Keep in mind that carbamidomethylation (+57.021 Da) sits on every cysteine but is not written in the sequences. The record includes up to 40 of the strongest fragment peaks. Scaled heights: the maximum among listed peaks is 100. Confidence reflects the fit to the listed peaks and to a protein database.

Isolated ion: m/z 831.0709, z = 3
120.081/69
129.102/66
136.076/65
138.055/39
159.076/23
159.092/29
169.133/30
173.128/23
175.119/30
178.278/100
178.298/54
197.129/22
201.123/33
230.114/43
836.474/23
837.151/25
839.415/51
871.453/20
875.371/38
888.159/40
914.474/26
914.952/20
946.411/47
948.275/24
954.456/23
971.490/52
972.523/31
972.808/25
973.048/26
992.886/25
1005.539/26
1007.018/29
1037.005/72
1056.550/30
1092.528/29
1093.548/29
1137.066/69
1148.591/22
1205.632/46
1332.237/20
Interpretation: AM[+15.9949]SIMNSFVTDIFERIASEASR
Probability: 90%
Also possible: none
Modified residues: oxidation on M2; Monoisotopic mass: 2490.1883 Da; Intensity explained: 23%; Backbone bonds with an ion: 6 of 21; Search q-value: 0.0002; Protein's organism: Mus musculus
Assigned peaks: 120.081 is immonium F; 175.119 is y1; 914.474 is y16^2; 971.490 is y17^2; 1037.005 is y18^2; 1093.548 is y19^2; 1137.066 is y20^2

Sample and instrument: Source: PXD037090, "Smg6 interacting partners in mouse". This one is from Mus musculus. Sample conditions: material: chromatoid body from testis; genotype: Smg6 germ-cell conditional knockout (Ngn3-Cre); extract: DDX4 immunoprecipitation (chromatoid body isolation). For digestion, trypsin was used. Instrument used: LTQ Orbitrap Elite. Fragmentation used: HCD.